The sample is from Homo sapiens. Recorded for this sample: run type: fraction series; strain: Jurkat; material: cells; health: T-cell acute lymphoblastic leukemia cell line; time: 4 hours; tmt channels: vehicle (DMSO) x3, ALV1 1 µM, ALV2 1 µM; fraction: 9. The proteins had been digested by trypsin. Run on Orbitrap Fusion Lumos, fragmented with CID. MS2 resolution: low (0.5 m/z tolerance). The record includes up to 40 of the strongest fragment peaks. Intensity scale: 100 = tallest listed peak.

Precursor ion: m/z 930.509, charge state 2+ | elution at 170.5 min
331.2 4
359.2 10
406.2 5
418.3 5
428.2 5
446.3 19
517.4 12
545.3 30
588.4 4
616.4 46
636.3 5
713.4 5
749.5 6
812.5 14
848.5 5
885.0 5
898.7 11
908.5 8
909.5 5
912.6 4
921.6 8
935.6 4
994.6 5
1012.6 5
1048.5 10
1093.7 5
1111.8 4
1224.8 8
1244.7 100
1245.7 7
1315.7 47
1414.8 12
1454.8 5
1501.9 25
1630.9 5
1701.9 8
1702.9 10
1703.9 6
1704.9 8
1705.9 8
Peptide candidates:
1. (tmt)-ESVAPVLSVLTEC(cam)AR [0.99]
Mods: a TMT 6/10/11-plex tag on the N-terminus and carbamidomethylation on C13 | Elemental formula: C77[13C]4H139N20[15N]O26S | Theoretical neutral mass: 1859.0025 Da | Bonds covered: 11 of 14 | Protein match: Chaperone Ric-8A (RIC8A, Q9NPQ8) | Location: 329-343 | Observed mass: 1859.003 Da | Stretches of unproven order: T11-E12, C13-R15
Peak assignments: 1244.7 [y11], 1315.7 [y12], 616.4 [b4], 545.3 [b3], 1501.9 [y14], 446.3 [b2], 812.5 [b6], 517.4 [a3], 1414.8 [y13], 1048.5 [y9], 359.2 [b1], 1224.8 [b10], 921.6 [precursor-18^2], 1245.7 [y11+i], 749.5 [y6], 1454.8 [b12], 1012.6 [b8], 418.3 [a2], 713.4 [b5], 1093.7 [b9-18], 848.5 [y7], 636.3 [y5], 406.2 [y3], 428.2 [b2-18], 994.6 [b8-18], 588.4 [a4], 935.6 [y8], 331.2 [a1], 1111.8 [b9]